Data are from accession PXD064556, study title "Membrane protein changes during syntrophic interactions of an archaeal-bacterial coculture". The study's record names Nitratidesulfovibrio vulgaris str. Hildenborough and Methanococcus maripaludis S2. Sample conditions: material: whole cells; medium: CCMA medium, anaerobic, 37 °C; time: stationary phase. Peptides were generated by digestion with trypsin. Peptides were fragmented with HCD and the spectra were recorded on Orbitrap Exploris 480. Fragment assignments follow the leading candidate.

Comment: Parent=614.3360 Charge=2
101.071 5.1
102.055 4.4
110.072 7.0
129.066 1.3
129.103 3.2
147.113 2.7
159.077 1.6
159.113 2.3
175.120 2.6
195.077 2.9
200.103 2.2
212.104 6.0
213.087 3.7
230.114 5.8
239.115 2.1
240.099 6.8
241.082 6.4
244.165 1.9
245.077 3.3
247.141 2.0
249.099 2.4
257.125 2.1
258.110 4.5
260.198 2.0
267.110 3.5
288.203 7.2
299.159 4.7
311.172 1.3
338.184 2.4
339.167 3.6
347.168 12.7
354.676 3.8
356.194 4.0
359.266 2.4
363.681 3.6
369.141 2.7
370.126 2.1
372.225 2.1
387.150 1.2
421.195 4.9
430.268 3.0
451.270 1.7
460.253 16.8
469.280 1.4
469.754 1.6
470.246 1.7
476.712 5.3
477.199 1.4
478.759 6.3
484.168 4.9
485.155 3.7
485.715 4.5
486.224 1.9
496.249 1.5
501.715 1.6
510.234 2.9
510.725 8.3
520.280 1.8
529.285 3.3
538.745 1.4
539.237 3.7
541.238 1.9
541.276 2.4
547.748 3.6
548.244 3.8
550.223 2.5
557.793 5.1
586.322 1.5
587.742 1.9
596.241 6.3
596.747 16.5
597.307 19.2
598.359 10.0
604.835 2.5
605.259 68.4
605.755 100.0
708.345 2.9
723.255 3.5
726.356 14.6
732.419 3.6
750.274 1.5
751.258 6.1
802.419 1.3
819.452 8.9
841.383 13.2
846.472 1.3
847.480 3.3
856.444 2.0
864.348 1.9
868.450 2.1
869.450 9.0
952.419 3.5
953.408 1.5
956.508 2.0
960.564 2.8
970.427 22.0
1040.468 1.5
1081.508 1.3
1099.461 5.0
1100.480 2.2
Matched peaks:
147.113,y1
372.225,y3
732.419,y6
819.452,y7
956.508,y8
478.759,y8^2
529.285,y9^2
557.793,y10^2
496.249,b5
856.444,b8
541.276,b10^2
129.103,y1-H2O
802.419,y7-NH3
469.754,y8-H2O^2
470.246,y8-NH3^2
520.280,y9-H2O^2
244.165,a3
101.071,Imm-Q
110.072,Imm-H
Top candidate: IGTHSGRFPQK (strong)
Modifications: none
Monoisotopic mass: 1226.6520 Da
Precursor mass error: +4.4 ppm
Explained intensity: 11%
Cleavages seen: 7 of 10
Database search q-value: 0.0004
Order not shown by the fragments: G6-F8, P9-Q10
Probable co-eluting peptide: QEEDEHLRGD (2+), giving b2 258.110, y3 347.168, b3 387.150, y4 460.253, y6 726.356, y7 841.383, y8 970.427, y9 1099.461